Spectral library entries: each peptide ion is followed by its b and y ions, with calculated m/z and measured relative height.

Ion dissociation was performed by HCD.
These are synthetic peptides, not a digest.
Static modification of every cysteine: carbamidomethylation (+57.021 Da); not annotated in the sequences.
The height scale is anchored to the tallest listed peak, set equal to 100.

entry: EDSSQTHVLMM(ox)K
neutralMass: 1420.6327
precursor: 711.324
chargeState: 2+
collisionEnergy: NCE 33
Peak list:
> [147.113]=58 (y1)
> [245.077]=42 (b2)
> [294.148]=100 (y2)
> [332.109]=13 (b3)
> [387.704]=3 (y6^2+)
> [419.141]=5 (b4)
> [425.189]=78 (y3)
> [438.228]=7 (y7^2+)
> [499.233]=5 (b9^2+)
> [502.257]=6 (y8^2+)
> [538.273]=71 (y4)
> [545.773]=22 (y9^2+)
> [547.199]=6 (b5)
> [564.753]=3 (b10^2+)
> [589.289]=88 (y10^2+)
> [637.341]=33 (y5)
> [646.802]=49 (y11^2+)
> [648.247]=7 (b6)
> [774.400]=48 (y6)
> [785.306]=41 (b7)
> [875.448]=49 (y7)
> [884.374]=59 (b8)
> [997.458]=59 (b9)
> [1003.506]=16 (y8)
> [1090.538]=12 (y9)
> [1128.499]=31 (b10)
> [1177.570]=12 (y10)
> [1275.534]=10 (b11)

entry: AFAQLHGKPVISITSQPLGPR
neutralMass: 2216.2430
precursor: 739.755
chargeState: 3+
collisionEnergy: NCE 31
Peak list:
> [175.119]=4 (y1)
> [219.113]=27 (b2)
> [270.169]=6 (y5^2+)
> [272.172]=3 (y2)
> [290.150]=9 (b3)
> [329.193]=10 (y3)
> [418.208]=8 (b4)
> [442.277]=2 (y4)
> [475.764]=4 (b9^2+)
> [484.780]=1 (y9^2+)
> [525.298]=7 (b10^2+)
> [531.293]=5 (b5)
> [539.330]=69 (y5)
> [581.840]=7 (b11^2+)
> [625.356]=10 (b12^2+)
> [667.389]=18 (y6)
> [668.352]=16 (b6)
> [681.898]=5 (b13^2+)
> [682.898]=4 (y13^2+)
> [725.373]=7 (b7)
> [732.422]=2 (b14^2+)
> [754.421]=57 (y7)
> [775.457]=4 (y15^2+)
> [775.938]=4 (b15^2+)
> [839.967]=2 (b16^2+)
> [843.986]=13 (y16^2+)
> [853.468]=15 (b8)
> [855.468]=100 (y8)
> [900.528]=4 (y17^2+)
> [964.557]=1 (y18^2+)
> [968.552]=25 (y9)
> [1000.076]=7 (y19^2+)
> [1049.589]=10 (b10)
> [1055.584]=63 (y10)
> [1162.673]=5 (b11)
> [1168.668]=18 (y11)
> [1249.705]=3 (b12)
> [1362.789]=1 (b13)
> [1364.790]=13 (y13)

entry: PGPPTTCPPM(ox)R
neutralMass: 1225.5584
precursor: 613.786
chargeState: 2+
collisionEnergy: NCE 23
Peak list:
> [155.081]=6 (b2)
> [252.134]=3 (b3)
> [349.187]=1 (b4)
> [450.235]=1 (b5)
> [488.223]=2 (y8^2+)
> [516.260]=6 (y4)
> [536.749]=100 (y9^2+)
> [551.282]=1 (b6)
> [565.260]=15 (y10^2+)
> [676.291]=2 (y5)
> [711.313]=3 (b7)
> [777.338]=2 (y6)
> [878.386]=2 (y7)
> [975.439]=11 (y8)
> [1072.491]=1 (y9)
> [1129.513]=2 (y10)

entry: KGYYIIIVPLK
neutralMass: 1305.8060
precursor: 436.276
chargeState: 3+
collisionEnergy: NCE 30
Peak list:
> [147.113]=16 (y1)
> [179.128]=2 (y3^2+)
> [260.197]=9 (y2)
> [349.187]=10 (b3)
> [357.250]=100 (y3)
> [456.318]=29 (y4)
> [512.250]=41 (b4)
> [569.402]=29 (y5)
> [625.334]=59 (b5)
> [682.486]=15 (y6)
> [738.419]=19 (b6)
> [851.503]=5 (b7)

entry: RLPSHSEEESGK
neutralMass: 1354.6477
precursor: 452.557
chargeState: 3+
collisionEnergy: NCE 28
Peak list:
> [147.113]=24 (y1)
> [204.134]=8 (y2)
> [291.166]=30 (y3)
> [296.172]=57 (b5^2+)
> [339.688]=31 (b6^2+)
> [404.209]=23 (b7^2+)
> [451.696]=9 (y8^2+)
> [454.277]=52 (b4)
> [468.730]=29 (b8^2+)
> [533.252]=46 (b9^2+)
> [543.739]=9 (y10^2+)
> [549.251]=23 (y5)
> [576.768]=27 (b10^2+)
> [591.336]=9 (b5)
> [605.278]=28 (b11^2+)
> [678.294]=32 (y6)
> [765.326]=100 (y7)

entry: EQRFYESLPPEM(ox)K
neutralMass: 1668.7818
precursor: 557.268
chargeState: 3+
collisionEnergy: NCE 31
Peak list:
> [147.113]=4 (y1)
> [294.148]=6 (y2)
> [309.152]=47 (y5^2+)
> [414.210]=3 (b3)
> [427.196]=1 (b6^2+)
> [470.712]=4 (b7^2+)
> [520.244]=23 (y4)
> [561.278]=3 (b4)
> [617.296]=100 (y5)
> [724.341]=7 (b5)
> [730.380]=3 (y6)
> [817.412]=3 (y7)
> [853.384]=10 (b6)
> [940.416]=30 (b7)
> [1053.500]=15 (b8)

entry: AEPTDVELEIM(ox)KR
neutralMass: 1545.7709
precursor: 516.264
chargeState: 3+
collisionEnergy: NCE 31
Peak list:
> [175.119]=13 (y1)
> [201.087]=46 (b2)
> [282.170]=4 (y4^2+)
> [298.140]=1 (b3)
> [303.214]=4 (y2)
> [346.692]=2 (y5^2+)
> [403.234]=8 (y6^2+)
> [450.249]=29 (y3)
> [467.755]=7 (y7^2+)
> [517.289]=13 (y8^2+)
> [563.333]=15 (y4)
> [574.803]=27 (y9^2+)
> [625.326]=45 (y10^2+)
> [673.853]=100 (y11^2+)
> [692.376]=18 (y5)
> [805.460]=16 (y6)
> [934.503]=17 (y7)
> [1033.571]=6 (y8)
> [1148.598]=9 (y9)
> [1249.646]=3 (y10)

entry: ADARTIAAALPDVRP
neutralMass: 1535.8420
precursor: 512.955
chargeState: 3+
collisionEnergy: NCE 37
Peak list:
> [116.071]=2 (y1)
> [187.071]=1 (b2)
> [272.172]=3 (y2)
> [292.164]=34 (y5^2+)
> [314.674]=2 (b6^2+)
> [350.193]=4 (b7^2+)
> [371.240]=100 (y3)
> [385.711]=3 (b8^2+)
> [414.210]=2 (b4)
> [486.267]=27 (y4)
> [515.257]=3 (b5)
> [583.320]=71 (y5)
> [628.341]=5 (b6)
> [696.404]=5 (y6)
> [699.378]=16 (b7)
> [767.441]=3 (y7)
> [770.416]=30 (b8)
> [838.478]=2 (y8)
> [841.453]=40 (b9)
> [954.537]=3 (b10)

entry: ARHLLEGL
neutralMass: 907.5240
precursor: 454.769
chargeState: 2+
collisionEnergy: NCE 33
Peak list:
> [132.102]=37 (y1)
> [189.123]=37 (y2)
> [228.146]=15 (b2)
> [239.648]=20 (b4^2+)
> [296.190]=17 (b5^2+)
> [318.166]=4 (y3)
> [360.711]=23 (b6^2+)
> [365.204]=60 (b3)
> [389.222]=16 (b7^2+)
> [431.250]=2 (y4)
> [478.288]=100 (b4)
> [591.373]=55 (b5)
> [681.393]=1 (y6)
> [720.415]=33 (b6)
> [777.437]=22 (b7)

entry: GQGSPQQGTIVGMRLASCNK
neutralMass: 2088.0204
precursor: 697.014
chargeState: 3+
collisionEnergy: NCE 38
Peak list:
> [131.081]=5 (y2^2+)
> [147.113]=37 (y1)
> [186.087]=100 (b2)
> [243.109]=36 (b3)
> [261.156]=28 (y2)
> [330.141]=12 (b4)
> [421.186]=12 (y3)
> [508.218]=25 (y4)
> [518.755]=13 (y9^2+)
> [568.289]=16 (y10^2+)
> [579.255]=14 (y5)
> [624.831]=5 (y11^2+)
> [675.355]=11 (y12^2+)
> [692.340]=5 (y6)
> [703.866]=46 (y13^2+)
> [767.895]=33 (y14^2+)
> [831.924]=11 (y15^2+)
> [848.441]=12 (y7)
> [880.451]=41 (y16^2+)
> [952.477]=5 (y18^2+)
> [979.481]=14 (y8)
> [1036.503]=71 (y9)
> [1135.571]=52 (y10)
> [1248.655]=19 (y11)
> [1349.703]=5 (y12)
> [1406.724]=34 (y13)
> [1534.783]=18 (y14)

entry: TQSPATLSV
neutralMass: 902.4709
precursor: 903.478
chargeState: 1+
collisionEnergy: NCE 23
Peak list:
> [230.114]=3 (b2)
> [317.146]=5 (b3)
> [419.250]=2 (y4)
> [485.235]=15 (b5)
> [586.283]=22 (b6)
> [587.340]=100 (y6)
> [674.372]=51 (y7)
> [699.367]=100 (b7)
> [786.399]=32 (b8)

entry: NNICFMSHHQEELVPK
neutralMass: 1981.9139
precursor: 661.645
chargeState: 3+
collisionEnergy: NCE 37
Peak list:
> [147.113]=16 (y1)
> [229.093]=41 (b2)
> [244.166]=100 (y2)
> [342.177]=10 (b3)
> [343.234]=4 (y3)
> [490.264]=1 (y8^2+)
> [558.793]=2 (y9^2+)
> [602.309]=2 (y10^2+)
> [667.830]=2 (y11^2+)
> [699.788]=2 (b11^2+)
> [714.403]=2 (y6)
> [741.364]=3 (y12^2+)
> [764.309]=3 (b12^2+)
> [821.379]=3 (y13^2+)
> [842.462]=2 (y7)
> [979.521]=3 (y8)
> [1398.568]=5 (b11)

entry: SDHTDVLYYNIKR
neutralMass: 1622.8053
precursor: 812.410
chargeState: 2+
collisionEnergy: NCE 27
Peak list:
> [175.119]=34 (y1)
> [303.214]=9 (y2)
> [340.125]=35 (b3)
> [441.173]=25 (b4)
> [530.341]=9 (y4)
> [556.200]=30 (b5)
> [655.268]=42 (b6)
> [693.404]=21 (y5)
> [711.380]=100 (y11^2+)
> [768.352]=35 (b7)
> [768.894]=10 (y12^2+)
> [856.468]=58 (y6)
> [931.416]=8 (b8)
> [969.552]=67 (y7)
> [1068.620]=31 (y8)
> [1183.647]=56 (y9)
> [1284.695]=59 (y10)

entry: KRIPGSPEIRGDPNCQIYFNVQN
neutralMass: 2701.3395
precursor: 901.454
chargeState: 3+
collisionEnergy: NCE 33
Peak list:
> [133.061]=14 (y1)
> [261.119]=31 (y2)
> [285.203]=11 (b2)
> [320.200]=2 (b6^2+)
> [360.188]=6 (y3)
> [398.287]=7 (b3)
> [433.248]=1 (b8^2+)
> [474.231]=3 (y4)
> [489.790]=1 (b9^2+)
> [567.841]=4 (b10^2+)
> [596.352]=2 (b11^2+)
> [621.299]=2 (y5)
> [639.394]=3 (b6)
> [653.865]=100 (b12^2+)
> [702.391]=4 (b13^2+)
> [759.413]=28 (b14^2+)
> [839.428]=13 (b15^2+)
> [865.489]=12 (b8)
> [903.457]=78 (b16^2+)
> [959.999]=58 (b17^2+)
> [1041.531]=43 (b18^2+)
> [1115.065]=17 (b19^2+)
> [1134.674]=2 (b10)
> [1172.087]=49 (b20^2+)
> [1221.621]=6 (b21^2+)
> [1306.723]=14 (b12)